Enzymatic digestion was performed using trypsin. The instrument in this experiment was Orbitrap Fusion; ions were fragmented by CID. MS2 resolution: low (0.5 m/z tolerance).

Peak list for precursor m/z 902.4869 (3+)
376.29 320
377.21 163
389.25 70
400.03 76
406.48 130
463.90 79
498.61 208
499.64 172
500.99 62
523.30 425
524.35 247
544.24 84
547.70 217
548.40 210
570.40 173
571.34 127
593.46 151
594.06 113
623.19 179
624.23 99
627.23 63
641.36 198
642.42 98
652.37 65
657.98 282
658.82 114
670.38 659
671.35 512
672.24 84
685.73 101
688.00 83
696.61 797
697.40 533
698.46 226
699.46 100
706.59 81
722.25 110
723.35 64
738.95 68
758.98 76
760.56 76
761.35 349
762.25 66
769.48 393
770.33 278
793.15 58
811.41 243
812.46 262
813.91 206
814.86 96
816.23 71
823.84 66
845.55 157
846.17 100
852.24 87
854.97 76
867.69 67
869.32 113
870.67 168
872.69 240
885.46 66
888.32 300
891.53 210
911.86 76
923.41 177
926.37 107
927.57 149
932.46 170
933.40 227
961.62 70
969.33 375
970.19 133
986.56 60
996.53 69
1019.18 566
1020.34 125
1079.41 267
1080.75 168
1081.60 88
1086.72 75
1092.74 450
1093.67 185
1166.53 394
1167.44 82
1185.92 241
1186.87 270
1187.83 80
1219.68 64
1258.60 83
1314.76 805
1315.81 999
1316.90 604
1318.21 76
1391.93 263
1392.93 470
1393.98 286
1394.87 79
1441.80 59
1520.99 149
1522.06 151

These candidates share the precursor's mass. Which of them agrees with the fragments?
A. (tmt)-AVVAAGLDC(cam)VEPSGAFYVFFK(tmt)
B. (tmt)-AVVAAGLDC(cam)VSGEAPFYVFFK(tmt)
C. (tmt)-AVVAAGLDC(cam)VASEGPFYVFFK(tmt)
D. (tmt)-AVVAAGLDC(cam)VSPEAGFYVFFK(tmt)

A, (tmt)-AVVAAGLDC(cam)VEPSGAFYVFFK(tmt). Matched fragment ions of the b and y series: 20 for A, 18 for B, 17 for C and 17 for D.

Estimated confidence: 99%
Annotated peaks: 376.29 -> y1; 523.30 -> y2; 570.40 -> b4; 593.46 -> b10^2; 641.36 -> b5; 642.42 -> b5 isotope; 652.37 -> y3-H2O; 657.98 -> b11^2; 670.38 -> y3; 696.61 -> y10^2; 706.59 -> b12^2; 761.35 -> y11^2; 769.48 -> y4; 811.41 -> b7; 813.91 -> b15^2; 932.46 -> y5; 969.33 -> b17^2; 1086.72 -> b9; 1314.76 -> b11